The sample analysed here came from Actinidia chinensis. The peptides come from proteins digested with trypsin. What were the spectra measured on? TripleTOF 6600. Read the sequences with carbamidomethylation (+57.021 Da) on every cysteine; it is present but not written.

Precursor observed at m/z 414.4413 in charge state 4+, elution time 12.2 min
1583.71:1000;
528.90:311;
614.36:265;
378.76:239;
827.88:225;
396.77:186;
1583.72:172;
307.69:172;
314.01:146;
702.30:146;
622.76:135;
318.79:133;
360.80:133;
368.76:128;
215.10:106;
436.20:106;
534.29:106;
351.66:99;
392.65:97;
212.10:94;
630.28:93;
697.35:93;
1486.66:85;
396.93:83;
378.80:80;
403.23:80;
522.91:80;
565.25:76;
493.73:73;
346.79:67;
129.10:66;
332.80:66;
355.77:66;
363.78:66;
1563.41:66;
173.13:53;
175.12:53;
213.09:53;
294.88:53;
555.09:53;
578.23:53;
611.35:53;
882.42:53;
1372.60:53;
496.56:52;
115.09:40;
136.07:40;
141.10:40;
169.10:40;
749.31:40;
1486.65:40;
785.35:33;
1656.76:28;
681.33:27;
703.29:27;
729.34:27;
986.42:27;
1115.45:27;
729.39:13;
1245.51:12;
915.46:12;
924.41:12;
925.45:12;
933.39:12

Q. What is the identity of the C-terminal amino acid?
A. Arginine (R)

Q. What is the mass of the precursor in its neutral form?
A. That works out to 1653.736 Da: (m/z − 1.00728) × 4.

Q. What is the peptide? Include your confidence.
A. APNKEEFHHETCR
Est. probability: 99%
Runners-up: -

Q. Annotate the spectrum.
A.
mz,ion
141.10,a2+
169.10,b2+
175.12,y1+
351.66,y5++
436.20,y3+
493.73,y7++
565.25,y4+
622.76,y9++
702.30,y5+
986.42,y7+
1115.45,y8+
1372.60,y10+
1486.65,y11+
1583.71,y12+

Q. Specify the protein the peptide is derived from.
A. Asparagine synthetase [glutamine-hydrolyzing] (CEY00_Acc16521, A0A2R6QJC5), residues 358 to 370.

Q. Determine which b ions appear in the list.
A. b2.

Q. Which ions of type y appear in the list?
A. y1, y3, y4, y5, y7, y8, y9, y10, y11 and y12.

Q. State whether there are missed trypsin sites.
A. The number of missed sites is 1: after K4.